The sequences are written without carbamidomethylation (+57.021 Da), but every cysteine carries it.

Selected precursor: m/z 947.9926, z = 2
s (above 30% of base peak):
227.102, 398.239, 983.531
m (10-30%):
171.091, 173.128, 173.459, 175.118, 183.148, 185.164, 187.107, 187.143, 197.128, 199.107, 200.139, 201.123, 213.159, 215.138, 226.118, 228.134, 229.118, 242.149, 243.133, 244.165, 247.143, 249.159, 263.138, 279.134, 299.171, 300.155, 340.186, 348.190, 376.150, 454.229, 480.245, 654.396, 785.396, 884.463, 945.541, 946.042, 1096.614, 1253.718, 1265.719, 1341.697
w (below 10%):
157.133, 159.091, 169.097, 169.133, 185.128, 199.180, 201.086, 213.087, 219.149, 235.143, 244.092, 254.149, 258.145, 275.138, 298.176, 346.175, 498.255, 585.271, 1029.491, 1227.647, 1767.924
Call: VDPELNMLVVCGAVPGPK, 0.90
Mods: only the fixed ones
Chemical formula: C83H139N21O25S2
Monoisotopic mass: 1893.9692 Da
Intensity explained: 33%
Backbone bonds with an ion: 8 of 17
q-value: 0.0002
Observed mass: 1893.971 Da
Fragment annotation:
ion	m/z
a2	187.107
int(GAV)	228.134
y2	244.165
int(VPG)	254.149
int(PEL)	340.186
y4	398.239
int(PELN)	454.229
int(PELNM)	585.271
y8	785.396
y9	884.463
y10	983.531
y11	1096.614
y12	1227.647
y13	1341.697

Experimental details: The digest was prepared with trypsin. How were the spectra acquired? On Orbitrap Fusion, using HCD.